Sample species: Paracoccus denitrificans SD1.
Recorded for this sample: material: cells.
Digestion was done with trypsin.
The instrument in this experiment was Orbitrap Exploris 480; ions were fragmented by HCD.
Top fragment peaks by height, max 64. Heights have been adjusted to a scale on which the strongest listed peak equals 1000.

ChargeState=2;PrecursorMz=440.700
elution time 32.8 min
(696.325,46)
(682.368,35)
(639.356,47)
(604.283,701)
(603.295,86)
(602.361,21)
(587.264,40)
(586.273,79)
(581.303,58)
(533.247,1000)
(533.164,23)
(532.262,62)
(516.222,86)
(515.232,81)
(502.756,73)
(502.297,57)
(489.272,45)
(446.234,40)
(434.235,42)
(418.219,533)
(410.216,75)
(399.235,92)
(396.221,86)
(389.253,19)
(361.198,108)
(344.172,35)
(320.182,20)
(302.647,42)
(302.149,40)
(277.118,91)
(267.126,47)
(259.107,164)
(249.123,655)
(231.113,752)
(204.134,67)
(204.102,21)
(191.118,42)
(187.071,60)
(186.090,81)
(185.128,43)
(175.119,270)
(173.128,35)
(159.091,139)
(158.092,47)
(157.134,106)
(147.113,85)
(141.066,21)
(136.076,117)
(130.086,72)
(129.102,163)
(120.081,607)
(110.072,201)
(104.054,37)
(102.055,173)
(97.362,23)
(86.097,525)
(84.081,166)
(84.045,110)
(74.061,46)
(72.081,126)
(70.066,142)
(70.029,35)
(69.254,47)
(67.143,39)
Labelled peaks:
- imm(E-H2O), 84.05
- a1, 102.06
- imm(F), 120.08
- y1-NH3, 158.09
- imm(W), 159.09
- y1, 175.12
- AN[Deamidated] internal, 187.07
- a2, 249.12
- b2-H2O, 259.11
- y4^2+, 267.13
- b2, 277.12
- y5^2+, 302.65
- y2-NH3, 344.17
- y2, 361.20
- y3, 418.22
- y4-H2O, 515.23
- y4-NH3, 516.22
- y4, 533.25
- y5, 604.28
Rank 1: EFAN[Deamidated]GWR (confidence 99%)
Modified residues: deamidation on N4 | Chemical formula: C40H53N11O12 | Monoisotopic mass: 879.3875 Da | Bonds covered: 5 of 6 | Order not shown by the fragments: E1-F2